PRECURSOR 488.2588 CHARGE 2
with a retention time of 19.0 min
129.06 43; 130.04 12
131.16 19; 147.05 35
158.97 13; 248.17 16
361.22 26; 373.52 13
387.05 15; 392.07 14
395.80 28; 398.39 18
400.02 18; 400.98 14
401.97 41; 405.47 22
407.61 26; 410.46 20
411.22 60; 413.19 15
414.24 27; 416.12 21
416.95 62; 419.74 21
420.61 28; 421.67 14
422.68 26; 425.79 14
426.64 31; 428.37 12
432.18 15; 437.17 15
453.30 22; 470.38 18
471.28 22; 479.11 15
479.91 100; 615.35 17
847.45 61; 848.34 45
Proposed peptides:
1) KGAENDLTK (prob. 0.99)
Elemental formula: C40H70N12O16 | Calculated monoisotopic mass: 974.5033 Da | Matched intensity: 23% | Bonds covered: 5 of 8 | Precursor neutral mass: 974.503 Da
Peaks accounted for:
- y1-H2O, 129.06
- y1, 147.05
- y2, 248.17
- y3, 361.22
- y7(2+), 395.80
- p-H2O(2+), 479.11
- b6, 615.35
- y8, 847.45

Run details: Proteins were proteolysed with trypsin. Precursors were fragmented using HCD; instrument: Orbitrap Fusion. Fragment tolerance: 0.5 m/z.